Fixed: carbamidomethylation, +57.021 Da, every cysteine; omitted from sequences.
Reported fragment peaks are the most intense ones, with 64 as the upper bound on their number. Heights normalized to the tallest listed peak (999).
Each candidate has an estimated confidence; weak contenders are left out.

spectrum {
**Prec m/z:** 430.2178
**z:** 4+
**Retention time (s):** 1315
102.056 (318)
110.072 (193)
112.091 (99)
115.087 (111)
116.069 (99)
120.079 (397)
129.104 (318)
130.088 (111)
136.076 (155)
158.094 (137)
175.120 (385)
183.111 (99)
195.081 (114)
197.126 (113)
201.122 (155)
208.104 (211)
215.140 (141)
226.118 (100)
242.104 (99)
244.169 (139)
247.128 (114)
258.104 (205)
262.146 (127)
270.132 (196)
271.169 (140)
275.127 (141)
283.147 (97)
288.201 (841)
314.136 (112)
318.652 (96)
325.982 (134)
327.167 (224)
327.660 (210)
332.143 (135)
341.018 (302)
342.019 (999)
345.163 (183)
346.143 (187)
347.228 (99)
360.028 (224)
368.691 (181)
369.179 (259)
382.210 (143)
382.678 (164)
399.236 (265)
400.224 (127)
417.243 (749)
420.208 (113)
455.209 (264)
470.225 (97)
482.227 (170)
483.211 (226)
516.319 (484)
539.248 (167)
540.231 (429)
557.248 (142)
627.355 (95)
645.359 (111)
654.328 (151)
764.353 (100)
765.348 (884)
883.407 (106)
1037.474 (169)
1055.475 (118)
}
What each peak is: y1 (175.120) | y2 (288.201) | y3 (417.243) | y4 (516.319) | y5 (645.359) | b2 (226.118) | b5 (557.248) | b6²⁺ (327.660) | y1-NH3 (158.094) | y3-H2O (399.236) | y3-NH3 (400.224) | y5-H2O (627.355) | b2-H2O (208.104) | b3-H2O (345.163) | b4-H2O (482.227) | b4-NH3 (483.211) | b4-NH3²⁺ (242.104) | b5-H2O (539.248) | b5-NH3 (540.231) | b5-H2O²⁺ (270.132) | b6-H2O²⁺ (318.652) | b7-H2O (764.353) | b7-NH3 (765.348) | b7-H2O²⁺ (382.678) | b10-H2O (1055.475) | int HH-CO (247.128) | int HH (275.127) | imm. E (102.056) | imm. H (110.072) | imm. F (120.079)
Candidates:
1. QPHHGPQFGSEVELR (prob. 99%)
Calculated monoisotopic mass: 1716.8332 Da | Precursor mass error: +5.2 ppm | Matched intensity: 56% | Bonds covered: 8 of 14 | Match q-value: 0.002 | Source protein: Angiotensin-converting enzyme (ACE, P12822) | Residues: 1294-1308 | Taxon: Oryctolagus cuniculus | Neutral mass: 1716.842 Da | Residues the ladder does not order: Q1-P2, H3-G5, Q7-S10

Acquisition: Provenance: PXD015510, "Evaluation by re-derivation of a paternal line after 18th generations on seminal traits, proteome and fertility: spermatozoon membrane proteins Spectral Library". Organism(s): Oryctolagus cuniculus cuniculus. Pooled sperm membrane protein extracts resolved by 1D SDS-PAGE, 5 gel slices in-gel trypsin digested; nanoLC C18 30-min gradient on TripleTOF 5600, data-dependent acquisition for SWATH spectral library. Sample details: strain: paternal line R; material: spermatozoa. Digest: trypsin. Data were collected on TripleTOF 5600.